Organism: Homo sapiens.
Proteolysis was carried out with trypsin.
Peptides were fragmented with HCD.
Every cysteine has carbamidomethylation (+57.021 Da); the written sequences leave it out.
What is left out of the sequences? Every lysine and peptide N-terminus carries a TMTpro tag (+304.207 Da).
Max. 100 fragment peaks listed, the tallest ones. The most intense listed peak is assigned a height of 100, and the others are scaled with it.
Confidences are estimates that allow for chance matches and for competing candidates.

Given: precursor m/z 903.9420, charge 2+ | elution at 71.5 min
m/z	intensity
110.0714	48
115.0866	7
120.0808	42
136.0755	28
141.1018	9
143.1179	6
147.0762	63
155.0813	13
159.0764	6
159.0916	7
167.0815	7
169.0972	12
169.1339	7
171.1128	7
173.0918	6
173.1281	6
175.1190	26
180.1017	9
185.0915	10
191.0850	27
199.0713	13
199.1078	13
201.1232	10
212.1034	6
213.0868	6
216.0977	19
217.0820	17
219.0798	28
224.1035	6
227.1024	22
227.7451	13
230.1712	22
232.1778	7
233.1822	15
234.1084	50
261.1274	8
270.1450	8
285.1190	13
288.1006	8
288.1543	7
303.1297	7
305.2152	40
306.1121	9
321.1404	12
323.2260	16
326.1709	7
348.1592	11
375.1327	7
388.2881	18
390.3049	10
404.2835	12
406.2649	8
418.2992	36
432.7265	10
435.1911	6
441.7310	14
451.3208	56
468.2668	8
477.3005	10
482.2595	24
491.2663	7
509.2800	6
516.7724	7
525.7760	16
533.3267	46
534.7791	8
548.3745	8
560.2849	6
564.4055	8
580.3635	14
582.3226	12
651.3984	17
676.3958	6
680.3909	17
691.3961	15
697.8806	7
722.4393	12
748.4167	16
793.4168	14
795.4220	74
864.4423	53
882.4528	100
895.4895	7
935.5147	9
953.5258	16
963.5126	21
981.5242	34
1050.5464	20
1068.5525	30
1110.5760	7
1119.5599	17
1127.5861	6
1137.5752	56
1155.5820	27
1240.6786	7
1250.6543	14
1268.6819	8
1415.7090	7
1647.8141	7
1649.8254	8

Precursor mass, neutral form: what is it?
The expression (m/z − 1.00728) × 2 evaluates to 1805.869 Da.

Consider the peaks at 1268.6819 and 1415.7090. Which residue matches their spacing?
Measured gap 147.0271 versus residue mass 147.0354: a match to methionine (M) with oxidation.

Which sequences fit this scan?
IDFDSVSSIM(ox)ASSQ
Assignment confidence: 99%

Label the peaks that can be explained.
F immonium 120.0808
y1 147.0762
internal AS 159.0764
internal SI-CO 173.1281
internal M(ox)A-CO 191.0850
internal SI 201.1232
y2-H2O 216.0977
y2-NH3 217.0820
internal M(ox)A 219.0798
y2 234.1084
internal IM(ox) 261.1274
internal SSI-H2O 270.1450
internal M(ox)AS-H2O 288.1006
internal SSI 288.1543
y3-H2O 303.1297
cleaved tag 305.2152
internal M(ox)AS 306.1121
y3 321.1404
internal SIM(ox) 348.1592
a1 390.3049
b1 418.2992
internal SSIM(ox) 435.1911
b2 533.3267
b3 680.3909
b4 795.4220
b5-H2O 864.4423
b5 882.4528
a6 953.5258
b6-H2O 963.5126
b6 981.5242
b7-H2O 1050.5464
b7 1068.5525
a8 1127.5861
b8-H2O 1137.5752
b8 1155.5820
a9 1240.6786
b9-H2O 1250.6543
b9 1268.6819
b10 1415.7090